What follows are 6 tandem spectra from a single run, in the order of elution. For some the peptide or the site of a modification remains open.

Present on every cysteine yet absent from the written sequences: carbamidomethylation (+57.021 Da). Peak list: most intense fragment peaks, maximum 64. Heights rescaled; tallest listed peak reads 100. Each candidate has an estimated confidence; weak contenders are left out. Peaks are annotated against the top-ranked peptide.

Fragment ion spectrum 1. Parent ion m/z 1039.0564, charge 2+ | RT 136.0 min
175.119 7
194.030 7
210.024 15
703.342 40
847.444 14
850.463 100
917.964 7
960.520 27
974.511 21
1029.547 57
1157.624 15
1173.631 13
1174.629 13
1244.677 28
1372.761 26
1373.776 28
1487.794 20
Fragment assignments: y1 +R (175.119) | y7 (847.444) | y8 +L (960.520) | y10 +NV (1173.631) | y11 +A (1244.677) | y12 +K (1372.761) | y13 +D (1487.794) | b6 (703.342) | precursor-NH3^2 (1029.547) | y10 iso1 (1174.629)
Best candidate: KLCSVDKANVLASSQLWR as its M+2 isotope, probability 0.90
Modified residues: only the fixed ones
Matched intensity: 56%
Backbone bonds with an ion: 7 of 17

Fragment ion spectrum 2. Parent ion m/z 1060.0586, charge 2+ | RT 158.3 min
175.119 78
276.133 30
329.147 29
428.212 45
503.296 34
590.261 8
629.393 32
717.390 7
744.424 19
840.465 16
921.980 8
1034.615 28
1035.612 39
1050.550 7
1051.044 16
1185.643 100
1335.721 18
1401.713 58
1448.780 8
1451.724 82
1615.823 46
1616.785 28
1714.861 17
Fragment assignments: y1 +R (175.119) | y11 (1185.643) | y13 +SE (1401.713) | y15 +DV (1615.823) | y16 +V (1714.861) | y17^2 +K (921.980) | b2 +FQ (276.133) | b4 +KV (503.296) | b6 +DV (717.390) | precursor-H2O^2 (1050.550) | precursor-NH3^2 (1051.044)
Best candidate: FQKVDVSEPSVEDTVGILR as its M+1 isotope, probability 0.90
Modified residues: none
Matched intensity: 53%
Backbone bonds with an ion: 6 of 18

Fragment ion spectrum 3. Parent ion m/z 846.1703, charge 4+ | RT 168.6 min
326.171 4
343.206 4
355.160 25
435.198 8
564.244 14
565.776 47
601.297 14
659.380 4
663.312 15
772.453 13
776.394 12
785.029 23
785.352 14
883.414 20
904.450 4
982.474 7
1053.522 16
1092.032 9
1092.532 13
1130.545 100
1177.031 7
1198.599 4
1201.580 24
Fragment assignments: y4 (435.198) | y5 +E (564.244) | y6 +V (663.312) | y7 +L (776.394) | y8 +Q (904.450) | y10 +PE (1130.545) | y10^2 (565.776) | y11 +A (1201.580) | y11^2 (601.297) | y21^2 (1092.032) | b12 (1198.599) | b3-H2O (326.171) | b9-NH3 (883.414) | b11-NH3 (1053.522) | int. QPE (355.160) | y21^2 iso1 (1092.532)
Best candidate: EITVGAQNSAVQPEQGALTGEVAPEQLVEAGCK as its M+1 isotope, probability 0.90
Modified residues: only the fixed ones
Matched intensity: 82%
Backbone bonds with an ion: 8 of 32

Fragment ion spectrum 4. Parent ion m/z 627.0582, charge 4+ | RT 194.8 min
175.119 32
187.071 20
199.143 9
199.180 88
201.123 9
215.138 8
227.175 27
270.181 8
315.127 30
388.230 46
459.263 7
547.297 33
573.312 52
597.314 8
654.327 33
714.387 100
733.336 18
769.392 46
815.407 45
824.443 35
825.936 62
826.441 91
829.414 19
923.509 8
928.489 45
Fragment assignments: y1 +R (175.119) | y4 +AAA (388.230) | y5 +A (459.263) | y6 +N (573.312) | y7 +C (733.336) | b2 +DA (187.071) | b3 +Q (315.127) | y8-NH3 (829.414)
Best candidate: DAQVTGVELRQDMVDLCNAAAAR as its M+2 isotope, probability 0.90
Modified residues: only the fixed ones
Matched intensity: 25%
Backbone bonds with an ion: 7 of 22

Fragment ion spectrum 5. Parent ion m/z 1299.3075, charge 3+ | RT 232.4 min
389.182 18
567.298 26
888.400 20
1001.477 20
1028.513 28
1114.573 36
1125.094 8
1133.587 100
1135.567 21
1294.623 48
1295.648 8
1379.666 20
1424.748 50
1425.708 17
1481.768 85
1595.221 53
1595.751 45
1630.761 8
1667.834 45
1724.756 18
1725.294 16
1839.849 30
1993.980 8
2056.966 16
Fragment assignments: y7 (888.400) | y8 +L (1001.477) | y9 +L (1114.573) | y12 +PNV (1424.748) | y13 +G (1481.768) | y14 +W (1667.834) | y17^2 +PYQ (1028.513) | int. PYQ (389.182)
Best candidate: LQN[Deamidated]GSWYVVDKQVYGTPYQWGPNVLLYNTDTFK as its M+1 isotope, probability 0.30 or LQNGSWYVVDKQVYGTPYQWGPNVLLYNTDTFK as its M+2 isotope, probability 0.25 or other, probability 0.45

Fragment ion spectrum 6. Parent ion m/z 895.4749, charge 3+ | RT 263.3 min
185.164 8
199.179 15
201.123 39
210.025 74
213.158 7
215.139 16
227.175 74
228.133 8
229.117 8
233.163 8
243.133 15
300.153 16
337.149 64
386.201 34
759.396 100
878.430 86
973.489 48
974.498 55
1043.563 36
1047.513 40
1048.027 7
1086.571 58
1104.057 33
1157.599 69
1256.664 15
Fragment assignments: y7 (759.396) | y9 +DV (973.489) | y10 +I (1086.571) | y11 +A (1157.599) | y12 +V (1256.664) | b5 (386.201) | int. AGV (228.133) | int. IDA (300.153) | y9 iso1 (974.498)
Best candidate: SGAAVIDALSTAGVDVVAIDVGDDLLAR as its M+1 isotope, probability 0.40 or SGAAVIDALTSAGVDVVAIDVGDDLLAR as its M+1 isotope, probability 0.15 or other, probability 0.45

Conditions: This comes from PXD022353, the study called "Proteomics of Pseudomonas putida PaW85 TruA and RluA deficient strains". The biological source of the sample is Pseudomonas putida KT2440. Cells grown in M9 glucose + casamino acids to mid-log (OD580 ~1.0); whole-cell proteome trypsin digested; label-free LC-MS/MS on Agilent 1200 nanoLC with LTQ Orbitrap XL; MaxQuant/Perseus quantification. The sample: strain: PaW85 (KT2440 isogenic); material: whole cells; genotype: rluA deletion; medium: M9 glucose + casamino acids; time: mid-log phase. The peptides result from digestion with trypsin. Mass spectrometer: LTQ Orbitrap XL.